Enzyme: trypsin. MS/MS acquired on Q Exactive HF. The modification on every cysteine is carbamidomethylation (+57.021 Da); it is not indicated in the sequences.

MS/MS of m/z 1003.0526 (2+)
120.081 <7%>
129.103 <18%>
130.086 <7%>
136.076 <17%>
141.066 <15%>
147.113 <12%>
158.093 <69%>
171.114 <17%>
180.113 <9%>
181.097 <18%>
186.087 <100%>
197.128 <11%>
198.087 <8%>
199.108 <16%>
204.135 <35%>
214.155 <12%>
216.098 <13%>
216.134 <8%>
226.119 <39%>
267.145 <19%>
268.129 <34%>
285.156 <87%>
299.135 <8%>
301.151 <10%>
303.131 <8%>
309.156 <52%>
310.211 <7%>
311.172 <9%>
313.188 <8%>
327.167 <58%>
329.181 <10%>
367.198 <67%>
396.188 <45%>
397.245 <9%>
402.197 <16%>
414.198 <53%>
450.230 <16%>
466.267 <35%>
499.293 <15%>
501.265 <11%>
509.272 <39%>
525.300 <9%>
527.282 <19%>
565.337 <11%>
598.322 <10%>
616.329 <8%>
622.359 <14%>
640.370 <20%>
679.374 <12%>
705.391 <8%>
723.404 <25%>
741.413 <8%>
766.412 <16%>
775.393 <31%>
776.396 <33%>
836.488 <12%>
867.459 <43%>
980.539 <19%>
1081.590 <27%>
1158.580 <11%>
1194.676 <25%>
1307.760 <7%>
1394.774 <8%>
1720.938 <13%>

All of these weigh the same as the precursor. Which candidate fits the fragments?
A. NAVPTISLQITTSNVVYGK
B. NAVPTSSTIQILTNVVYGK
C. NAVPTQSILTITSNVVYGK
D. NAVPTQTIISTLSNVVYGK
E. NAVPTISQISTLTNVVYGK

Option C. Matched b and y fragment ions: 13 for A, 9 for B, 15 for C, 12 for D and 12 for E.

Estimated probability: 99%
Explained peaks: 147.113 y1, 204.135 y2, 367.198 y3, 466.267 y4, 565.337 y5, 679.374 y6, 766.412 y7, 867.459 y8, 980.539 y9, 1081.590 y10, 1194.676 y11, 1307.760 y12, 1720.938 y16, 186.087 b2, 285.156 b3, 129.103 y1-H2O, 130.086 y1-NH3, 267.145 b3-H2O, 268.129 b3-NH3, 158.093 a2, 171.114 internal-AV, 181.097 internal-PT-H2O, 197.128 internal-VP, 198.087 internal-QS-H2O, 199.108 internal-PT, 216.098 internal-QS, 301.151 internal-SNV, 303.131 internal-TSN, 309.156 internal-PTQ-H2O, 311.172 internal-QSI-H2O, 313.188 internal-NVV, 327.167 internal-PTQ, 329.181 internal-QSI, 402.197 internal-TSNV, 414.198 internal-PTQS, 527.282 internal-PTQSI, 640.370 internal-PTQSIL, 136.076 imm. Y